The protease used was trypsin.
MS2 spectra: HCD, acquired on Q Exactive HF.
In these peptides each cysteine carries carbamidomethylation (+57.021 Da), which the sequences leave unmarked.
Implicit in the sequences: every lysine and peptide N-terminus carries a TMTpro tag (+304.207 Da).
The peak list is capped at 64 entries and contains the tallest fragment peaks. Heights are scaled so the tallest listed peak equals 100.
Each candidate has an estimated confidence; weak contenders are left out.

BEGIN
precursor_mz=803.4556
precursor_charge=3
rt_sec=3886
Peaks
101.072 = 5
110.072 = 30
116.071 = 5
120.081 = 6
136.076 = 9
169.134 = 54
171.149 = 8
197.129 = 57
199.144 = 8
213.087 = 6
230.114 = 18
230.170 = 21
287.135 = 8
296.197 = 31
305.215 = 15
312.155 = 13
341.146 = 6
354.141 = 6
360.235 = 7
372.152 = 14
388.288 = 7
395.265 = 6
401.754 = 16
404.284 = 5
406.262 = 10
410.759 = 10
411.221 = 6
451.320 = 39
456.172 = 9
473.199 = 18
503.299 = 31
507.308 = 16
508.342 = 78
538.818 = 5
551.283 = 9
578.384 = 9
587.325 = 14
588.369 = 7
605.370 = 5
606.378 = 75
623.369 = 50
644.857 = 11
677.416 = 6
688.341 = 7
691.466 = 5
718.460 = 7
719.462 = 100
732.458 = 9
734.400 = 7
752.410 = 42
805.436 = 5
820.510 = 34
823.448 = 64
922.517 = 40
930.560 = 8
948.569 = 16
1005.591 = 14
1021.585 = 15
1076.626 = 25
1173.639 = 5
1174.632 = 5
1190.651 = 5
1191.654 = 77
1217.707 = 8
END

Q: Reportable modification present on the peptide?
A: No, nothing to report.

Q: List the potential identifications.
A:
- TTVITQGADPVVVAEDGK [0.99]

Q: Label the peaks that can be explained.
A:
- imm Q, 101.072
- internal PV-CO, 169.134
- internal VV-CO, 171.149
- internal PV, 197.129
- internal VV, 199.144
- internal DP, 213.087
- internal TQ, 230.114
- internal TQG, 287.135
- internal PVV, 296.197
- cleaved tag, 305.215
- internal DPV, 312.155
- internal GADP, 341.146
- internal QGAD, 372.152
- internal PVVV, 395.265
- b1, 406.262
- internal DPVV, 411.221
- y1, 451.320
- b2, 507.308
- y2, 508.342
- a3, 578.384
- b3-H2O, 588.369
- b3, 606.378
- y3, 623.369
- a4, 691.466
- b4, 719.462
- y4-H2O, 734.400
- y4, 752.410
- y5-H2O, 805.436
- b5, 820.510
- y5, 823.448
- y6, 922.517
- b6-H2O, 930.560
- b6, 948.569
- b7, 1005.591
- y7, 1021.585
- b8, 1076.626
- b9-H2O, 1173.639
- b9-NH3, 1174.632
- b9, 1191.654
- y9, 1217.707

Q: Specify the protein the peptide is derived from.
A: Adenosine kinase 1 (ADK1, Q9SF85), residues 260 to 277; number of other genes with the same peptide: 6.

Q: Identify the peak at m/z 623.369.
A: The ion observed at m/z 623.369 is y3. It represents the last 3 residues (DGK), charge 1+.

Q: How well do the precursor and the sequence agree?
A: Since the calculated m/z is 803.4558, the error works out to -0.2 ppm.